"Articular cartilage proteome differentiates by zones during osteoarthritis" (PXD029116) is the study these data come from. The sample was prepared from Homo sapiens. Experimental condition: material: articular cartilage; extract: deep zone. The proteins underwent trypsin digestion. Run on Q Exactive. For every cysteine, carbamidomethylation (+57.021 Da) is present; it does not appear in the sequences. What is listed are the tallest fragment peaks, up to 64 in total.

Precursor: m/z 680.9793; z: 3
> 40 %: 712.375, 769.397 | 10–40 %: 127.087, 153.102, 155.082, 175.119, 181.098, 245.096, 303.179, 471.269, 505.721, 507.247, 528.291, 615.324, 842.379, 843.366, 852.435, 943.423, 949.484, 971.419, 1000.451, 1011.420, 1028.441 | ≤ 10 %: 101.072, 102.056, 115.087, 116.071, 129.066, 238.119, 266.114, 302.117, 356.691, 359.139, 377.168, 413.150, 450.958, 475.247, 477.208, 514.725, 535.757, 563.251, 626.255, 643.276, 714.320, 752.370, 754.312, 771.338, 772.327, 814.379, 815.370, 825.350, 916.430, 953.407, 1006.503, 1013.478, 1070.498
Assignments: y1 +R = 175.12; y3 +GA = 303.18; y5 +PA = 471.27; y6 +G = 528.29; y7 +S = 615.32; y8 +P = 712.38; y8(2+) = 356.69; y9 +G = 769.40; y10 +M[Oxidation] = 916.43; y11 +P = 1013.48; y11(2+) = 507.25; y12 +G = 1070.50; y12(2+) = 535.76; b6 = 643.28; b7 +A = 714.32; b8 +G = 771.34; b9 +A = 842.38; b10 +Q[Deamidated] = 971.42; b11 +G = 1028.44; b11(2+) = 514.73; b12(2+) +P = 563.25; y9-NH3 = 752.37; y10-CH4SO = 852.44; y11-CH4SO = 949.48; y11-CH4SO(2+) = 475.25; y12-CH4SO = 1006.50; b6-NH3 = 626.26; b8-NH3 = 754.31; b8-H2O(2+) = 377.17; b9-NH3 = 825.35; b10-H2O = 953.41; b10-H2O(2+) = 477.21; b11-NH3 = 1011.42; b11-H2O(2+) = 505.72; a1 = 101.07; a9 = 814.38; a10 = 943.42; a11 = 1000.45; internal GP-CO = 127.09; internal AG = 129.07; internal GP = 155.08; internal PM[Oxidation] = 245.10; internal GPM[Oxidation] = 302.12; internal GPM[Oxidation]G = 359.14; immonium E = 102.06
Candidate: QGDRGEAGAQ[Deamidated]GPM[Oxidation]GPSGPAGAR [strong]
PTMs: deamidation on Q10 and oxidation on M13; Elemental formula: C80H129N29O32S; Calculated monoisotopic mass: 2039.9079 Da; Mass error: +4.0 ppm; Source protein: Collagen alpha-1(II) chain (COL2A1, P02458); Protein positions: 1085-1106; Taxon: Homo sapiens; Measured neutral mass: 2039.916 Da; Residues the ladder does not order: Q1-E6, P18-A19, G20-A21